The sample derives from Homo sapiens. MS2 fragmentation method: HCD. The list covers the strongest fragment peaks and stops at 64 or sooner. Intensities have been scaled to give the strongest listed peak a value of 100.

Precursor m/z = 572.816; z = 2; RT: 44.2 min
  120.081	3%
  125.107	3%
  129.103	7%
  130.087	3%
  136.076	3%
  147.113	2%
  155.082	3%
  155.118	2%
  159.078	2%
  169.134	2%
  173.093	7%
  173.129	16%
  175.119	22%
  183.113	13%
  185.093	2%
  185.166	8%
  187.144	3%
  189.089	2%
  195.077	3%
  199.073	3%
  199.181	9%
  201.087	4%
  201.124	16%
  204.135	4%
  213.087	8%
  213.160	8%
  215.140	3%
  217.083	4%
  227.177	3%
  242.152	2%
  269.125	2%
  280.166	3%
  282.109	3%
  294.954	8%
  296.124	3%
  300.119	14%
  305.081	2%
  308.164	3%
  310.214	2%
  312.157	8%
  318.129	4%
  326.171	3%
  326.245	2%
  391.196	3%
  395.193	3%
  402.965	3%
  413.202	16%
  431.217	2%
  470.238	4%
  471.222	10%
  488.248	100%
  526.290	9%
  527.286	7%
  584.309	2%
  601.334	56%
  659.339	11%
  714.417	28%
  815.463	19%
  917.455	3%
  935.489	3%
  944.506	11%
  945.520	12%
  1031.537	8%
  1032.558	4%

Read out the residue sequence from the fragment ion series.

Given a precursor m/z of 572.816 and a charge of 2+, the neutral mass equals 1143.617 Da.

y ions in order from the C-terminus, measured from water plus a proton (19.018):
y1 175.119: +156.101 = R
y3 391.196: +216.077 = maybe D + T, or E + S; order not shown
y4 488.248: +97.052 = P
y5 601.334: +113.086 = L/I
y6 714.417: +113.083 = L/I
y7 815.463: +101.046 = T
y8 944.506: +129.043 = E
y9 1031.537: +87.031 = S
From the last y ion to the whole peptide (MH+): 113.09 = L/I

For the b series, read from the N-terminus and start from a proton (1.007):
b2 201.124: +200.117 = maybe L/I + S, or T + V; order not shown
b4 431.217: +230.093 = maybe E + T, or M + V; order not shown

What the steps support is LSETLLP{216.077}R; they leave the rest open. Any L could be I.

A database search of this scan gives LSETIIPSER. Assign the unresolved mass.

Gap 216.077 -> SE (216.075)
Whole peptide: calculated 1143.614 Da, measured 1143.617.

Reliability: confident, 99%
Interpreted peaks: 173.129 is a2; 175.119 is y1; 183.113 is b2-H2O; 185.093 is internal PS; 187.144 is internal TI-CO; 189.089 is internal SE-CO; 199.073 is internal SE-H2O; 199.181 is internal II-CO; 201.124 is b2; 215.140 is internal TI; 217.083 is internal SE; 227.177 is internal II; 300.119 is internal SET-H2O; 312.157 is b3-H2O; 318.129 is internal SET; 391.196 is y3; 413.202 is b4-H2O; 431.217 is b4; 470.238 is y4-H2O; 471.222 is y4-NH3; 488.248 is y4; 526.290 is b5-H2O; 584.309 is y5-NH3; 601.334 is y5; 714.417 is y6; 815.463 is y7; 944.506 is y8; 1031.537 is y9